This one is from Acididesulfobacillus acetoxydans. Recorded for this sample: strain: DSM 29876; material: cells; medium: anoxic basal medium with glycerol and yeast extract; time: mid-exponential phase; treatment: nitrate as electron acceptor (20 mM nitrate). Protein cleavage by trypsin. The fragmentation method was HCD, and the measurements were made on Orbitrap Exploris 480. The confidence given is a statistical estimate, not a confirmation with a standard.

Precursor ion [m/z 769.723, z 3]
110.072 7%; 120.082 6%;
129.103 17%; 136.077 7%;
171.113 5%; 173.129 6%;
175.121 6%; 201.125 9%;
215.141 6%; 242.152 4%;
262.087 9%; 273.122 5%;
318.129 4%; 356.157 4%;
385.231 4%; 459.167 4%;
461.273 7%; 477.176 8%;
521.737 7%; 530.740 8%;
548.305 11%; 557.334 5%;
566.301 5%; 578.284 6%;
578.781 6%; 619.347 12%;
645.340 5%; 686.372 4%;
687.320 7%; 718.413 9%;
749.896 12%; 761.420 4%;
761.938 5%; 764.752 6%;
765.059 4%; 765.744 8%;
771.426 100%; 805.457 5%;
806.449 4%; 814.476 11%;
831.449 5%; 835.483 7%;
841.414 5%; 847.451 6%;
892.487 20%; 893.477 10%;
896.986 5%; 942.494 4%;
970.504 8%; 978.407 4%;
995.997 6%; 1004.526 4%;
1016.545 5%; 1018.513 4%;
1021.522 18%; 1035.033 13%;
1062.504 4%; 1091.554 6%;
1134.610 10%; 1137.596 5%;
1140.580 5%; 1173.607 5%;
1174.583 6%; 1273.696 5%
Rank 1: NM[Oxidation]TNPISGQTLIESSVASGTVGK
Probability correct: 99%
PTMs: oxidation on M2 | Calculated mass: 2306.1424 Da | Share of listed intensity explained: 26% | Bond coverage: 11 of 22 | Measured neutral mass: 2306.147 Da | Order taken from the database: N1-M2, T3-N4, P5-I6, S7-L11, G19-K23
Fragment assignments: y1-H2O = 129.103 | b2 = 262.087 | int SGQ = 273.122 | b4-H2O = 459.167 | y5 = 461.273 | b4 = 477.176 | y6 = 548.305 | y7 = 619.347 | b6 = 687.320 | y8 = 718.413 | y9 = 805.457 | y10 = 892.487 | y11 = 1021.522 | y12 = 1134.610